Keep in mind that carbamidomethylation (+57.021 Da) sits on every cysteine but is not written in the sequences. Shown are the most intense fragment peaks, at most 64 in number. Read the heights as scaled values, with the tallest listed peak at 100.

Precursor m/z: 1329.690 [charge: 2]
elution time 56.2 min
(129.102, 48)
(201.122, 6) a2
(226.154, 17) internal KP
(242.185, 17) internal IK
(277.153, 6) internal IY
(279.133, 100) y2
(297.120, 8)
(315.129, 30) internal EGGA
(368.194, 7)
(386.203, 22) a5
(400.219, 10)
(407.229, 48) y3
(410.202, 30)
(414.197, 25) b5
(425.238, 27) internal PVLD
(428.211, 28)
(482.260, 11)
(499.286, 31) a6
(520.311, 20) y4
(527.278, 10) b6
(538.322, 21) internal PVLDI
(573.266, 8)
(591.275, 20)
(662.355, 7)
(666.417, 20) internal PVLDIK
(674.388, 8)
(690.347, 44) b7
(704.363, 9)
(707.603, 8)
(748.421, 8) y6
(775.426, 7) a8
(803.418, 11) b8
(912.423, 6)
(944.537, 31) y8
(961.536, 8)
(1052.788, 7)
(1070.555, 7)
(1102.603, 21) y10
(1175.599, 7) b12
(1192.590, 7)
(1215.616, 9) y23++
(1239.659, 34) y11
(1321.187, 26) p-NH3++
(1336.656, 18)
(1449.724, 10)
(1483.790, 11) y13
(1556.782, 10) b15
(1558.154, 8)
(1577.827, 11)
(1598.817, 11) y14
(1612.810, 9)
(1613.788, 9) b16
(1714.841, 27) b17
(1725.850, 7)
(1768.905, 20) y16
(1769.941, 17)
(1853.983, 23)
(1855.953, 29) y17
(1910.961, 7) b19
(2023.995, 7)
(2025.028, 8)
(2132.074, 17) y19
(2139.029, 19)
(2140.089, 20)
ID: VEGGAIYLSGIDMIHGTPVLDIKPY (confidence 99%)
Monoisotopic mass: 2657.3775 Da
Explained intensity: 65%
Cleavages seen: 16 of 24
Species: Homo sapiens
Measured neutral mass: 2657.365 Da
Order not shown by the fragments: V1-E2, G3-A5, G10-I11, M13-I14, P18-V19, L20-D21, P24-Y25

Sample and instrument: The biological material was derived from Homo sapiens. Fragmented by HCD.